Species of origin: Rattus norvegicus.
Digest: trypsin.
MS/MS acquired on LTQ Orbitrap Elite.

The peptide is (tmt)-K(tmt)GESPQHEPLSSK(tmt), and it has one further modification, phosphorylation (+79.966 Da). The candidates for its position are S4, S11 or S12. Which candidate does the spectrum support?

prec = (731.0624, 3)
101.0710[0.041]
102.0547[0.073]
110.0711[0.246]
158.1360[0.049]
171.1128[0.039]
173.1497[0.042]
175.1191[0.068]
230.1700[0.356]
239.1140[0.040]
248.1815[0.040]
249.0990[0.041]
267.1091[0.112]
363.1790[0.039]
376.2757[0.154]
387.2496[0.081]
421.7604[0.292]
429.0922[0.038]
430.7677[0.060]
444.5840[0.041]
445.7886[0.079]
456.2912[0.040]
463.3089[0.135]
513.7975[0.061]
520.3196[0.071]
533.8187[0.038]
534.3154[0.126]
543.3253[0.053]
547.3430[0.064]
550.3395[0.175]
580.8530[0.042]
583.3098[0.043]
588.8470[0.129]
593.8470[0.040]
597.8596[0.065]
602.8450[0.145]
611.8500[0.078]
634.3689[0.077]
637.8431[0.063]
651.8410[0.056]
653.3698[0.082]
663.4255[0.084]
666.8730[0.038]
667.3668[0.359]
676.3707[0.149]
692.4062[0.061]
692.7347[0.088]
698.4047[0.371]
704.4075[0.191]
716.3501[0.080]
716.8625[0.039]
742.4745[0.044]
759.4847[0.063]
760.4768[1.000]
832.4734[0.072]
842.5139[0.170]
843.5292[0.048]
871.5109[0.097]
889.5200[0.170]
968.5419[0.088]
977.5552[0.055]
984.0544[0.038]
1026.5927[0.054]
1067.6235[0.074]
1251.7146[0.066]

S4 fits y(3) at 550.3395, y(5) at 760.4768 and y(6) at 889.5200; the alternative, S11, fails to. Placement on S4 fits y(3) at 550.3395, y(5) at 760.4768 and y(6) at 889.5200; placement on S12 does not. The site is S4, and the peptide is written (tmt)-K(tmt)GES(ph)PQHEPLSSK(tmt).

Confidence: 99%
What each peak is: [(101.0710, "imm(Q)"), (102.0547, "imm(E)"), (110.0711, "imm(H)"), (230.1700, "intact tag"), (239.1140, "int(HE-28)"), (249.0990, "int(HE-18)"), (267.1091, "int(HE)"), (363.1790, "int(PQH)"), (376.2757, "y(1)"), (387.2496, "b(3)^2+"), (421.7604, "b(4)-98^2+"), (463.3089, "y(2)"), (513.7975, "y(7)^2+"), (534.3154, "b(6)-98^2+"), (550.3395, "y(3)"), (583.3098, "b(6)^2+"), (602.8450, "b(7)-98^2+"), (651.8410, "b(7)^2+"), (663.4255, "y(4)"), (667.3668, "b(8)-98^2+"), (698.4047, "precursor-98^3+"), (716.3501, "b(8)^2+"), (742.4745, "y(5)-18"), (760.4768, "y(5)"), (842.5139, "b(4)-98"), (871.5109, "y(6)-18"), (889.5200, "y(6)"), (1026.5927, "y(7)"), (1067.6235, "b(6)-98")]